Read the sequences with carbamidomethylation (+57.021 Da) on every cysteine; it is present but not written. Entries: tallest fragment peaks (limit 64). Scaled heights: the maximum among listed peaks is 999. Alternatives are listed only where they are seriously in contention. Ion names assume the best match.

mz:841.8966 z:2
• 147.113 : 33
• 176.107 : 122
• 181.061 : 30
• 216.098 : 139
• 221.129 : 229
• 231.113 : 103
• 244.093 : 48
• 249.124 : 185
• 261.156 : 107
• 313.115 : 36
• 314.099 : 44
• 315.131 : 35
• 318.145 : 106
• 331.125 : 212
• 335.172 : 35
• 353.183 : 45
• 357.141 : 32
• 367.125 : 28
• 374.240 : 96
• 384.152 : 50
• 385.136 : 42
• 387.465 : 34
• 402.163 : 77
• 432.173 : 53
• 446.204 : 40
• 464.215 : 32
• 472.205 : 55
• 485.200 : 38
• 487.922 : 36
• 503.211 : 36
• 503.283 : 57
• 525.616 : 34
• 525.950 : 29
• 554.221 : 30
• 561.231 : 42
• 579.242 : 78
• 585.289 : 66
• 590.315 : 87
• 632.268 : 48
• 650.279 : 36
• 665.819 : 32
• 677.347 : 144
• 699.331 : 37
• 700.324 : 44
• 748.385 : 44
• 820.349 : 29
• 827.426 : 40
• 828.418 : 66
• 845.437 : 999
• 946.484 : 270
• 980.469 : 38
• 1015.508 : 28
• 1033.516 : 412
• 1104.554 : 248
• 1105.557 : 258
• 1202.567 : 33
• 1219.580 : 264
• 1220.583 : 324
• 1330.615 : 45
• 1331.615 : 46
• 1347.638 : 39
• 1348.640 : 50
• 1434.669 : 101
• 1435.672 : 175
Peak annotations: y1 = 147.113, internal-SQ = 216.098, a2 = 221.129, b2-H2O = 231.113, internal-QD = 244.093, b2 = 249.124, y2 = 261.156, internal-SQD-H2O = 313.115, internal-QDA = 315.131, b3-H2O = 318.145, internal-SQD = 331.125, y3 = 374.240, internal-SQDA = 402.163, internal-TSQD = 432.173, b4-H2O = 446.204, b4 = 464.215, internal-PASSE = 472.205, y4 = 503.283, b5-H2O = 561.231, b5 = 579.242, internal-PASSEL = 585.289, y5 = 590.315, b6-H2O = 632.268, b6 = 650.279, y6 = 677.347, y7 = 748.385, b8-H2O = 820.349, y8-H2O = 827.426, y8-NH3 = 828.418, y8 = 845.437, y9 = 946.484, y10-H2O = 1015.508, y10 = 1033.516, y11 = 1104.554, y11 M+1 = 1105.557, y12 = 1219.580, y12 M+1 = 1220.583, y13-NH3 = 1330.615, y13-NH3 M+1 = 1331.615, y13 = 1347.638, y13 M+1 = 1348.640, y14 = 1434.669, y14 M+1 = 1435.672
Possible peptides:
1) FTSQDASTPASSELNK: 0.99
Modifications: none
Species: Homo sapiens
Precursor neutral mass: 1681.779 Da

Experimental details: The study's record names Homo sapiens and Mus musculus. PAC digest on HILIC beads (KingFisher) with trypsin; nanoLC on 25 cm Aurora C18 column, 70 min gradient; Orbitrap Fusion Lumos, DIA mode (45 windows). Conditions of this sample: genotype: JMJD5 catalytically dead mutant. Digestion protease: trypsin. Mass spectrometer Orbitrap Fusion Lumos, fragmentation HCD.